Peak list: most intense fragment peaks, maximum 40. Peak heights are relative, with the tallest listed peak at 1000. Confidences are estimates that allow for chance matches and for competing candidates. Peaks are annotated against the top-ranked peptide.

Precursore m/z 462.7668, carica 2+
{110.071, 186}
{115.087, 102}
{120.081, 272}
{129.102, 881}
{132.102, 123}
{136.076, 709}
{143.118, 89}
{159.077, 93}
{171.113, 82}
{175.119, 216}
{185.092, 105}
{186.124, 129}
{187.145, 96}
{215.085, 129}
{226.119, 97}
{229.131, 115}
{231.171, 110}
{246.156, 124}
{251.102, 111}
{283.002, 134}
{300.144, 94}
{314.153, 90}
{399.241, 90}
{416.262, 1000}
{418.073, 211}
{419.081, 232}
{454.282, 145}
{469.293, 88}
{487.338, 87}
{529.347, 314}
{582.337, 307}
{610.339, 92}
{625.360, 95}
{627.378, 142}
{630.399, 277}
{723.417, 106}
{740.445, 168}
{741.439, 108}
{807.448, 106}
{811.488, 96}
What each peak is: 740.445 -> y6, 811.488 -> y7, 185.092 -> b2, 454.282 -> b4, 582.337 -> b5, 807.448 -> b7, 610.339 -> y5-NH3, 723.417 -> y6-NH3
Candidate peptides: {"[Acetyl]-AALRQPQV": "good"}
PTMs: acetylation on the N-terminus | Precursor mass error: +0.2 ppm | Bonds covered: 5 of 7 | Species: Homo sapiens | Observed mass: 923.519 Da | Order not fixed by the main ion series: L3-R4, P6-Q7

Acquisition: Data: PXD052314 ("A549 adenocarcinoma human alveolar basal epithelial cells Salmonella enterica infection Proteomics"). Species listed for the study: Escherichia coli and Homo sapiens. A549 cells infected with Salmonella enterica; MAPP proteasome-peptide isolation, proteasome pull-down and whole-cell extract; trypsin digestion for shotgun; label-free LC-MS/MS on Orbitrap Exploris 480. Conditions of this sample: strain: A549; material: cells. The peptides under study were measured in the absence of a protease digestion step. How were the spectra acquired? On Orbitrap Exploris 480, using HCD.